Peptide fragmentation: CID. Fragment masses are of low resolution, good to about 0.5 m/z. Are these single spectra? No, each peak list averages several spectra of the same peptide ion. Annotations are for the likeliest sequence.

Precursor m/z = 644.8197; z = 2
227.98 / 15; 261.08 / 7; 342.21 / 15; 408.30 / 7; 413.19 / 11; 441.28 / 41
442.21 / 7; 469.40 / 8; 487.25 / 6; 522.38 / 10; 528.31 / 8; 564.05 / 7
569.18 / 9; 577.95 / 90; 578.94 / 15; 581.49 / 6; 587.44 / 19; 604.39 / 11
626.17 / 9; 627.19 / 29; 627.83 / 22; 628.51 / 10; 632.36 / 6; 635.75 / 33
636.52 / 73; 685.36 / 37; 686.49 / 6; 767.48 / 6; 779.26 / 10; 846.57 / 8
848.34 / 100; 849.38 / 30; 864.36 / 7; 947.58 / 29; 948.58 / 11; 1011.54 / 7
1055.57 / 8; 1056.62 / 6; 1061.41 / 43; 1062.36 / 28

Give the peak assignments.
ion	m/z
y2 +NK	261.08
y3 +F	408.30
y4 +N	522.38
y5 +Y	685.36
y6 +Y	848.34
y7 +V	947.58
y8 +N	1061.41
b2 +NL	227.98
b3 +N	342.21
b4 +V	441.28
b5 +Y	604.39
b6 +Y	767.48
b5-NH3	587.44
b7-NH3	864.36
b8-NH3	1011.54
a4	413.19
parent-H2O^2	635.75
b4 M+1	442.21
y5 M+1	686.49
y6 M+1	849.38
y7 M+1	948.58
y8 M+1	1062.36

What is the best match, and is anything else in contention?
NLNVYYNFNK
Estimated probability: 0.99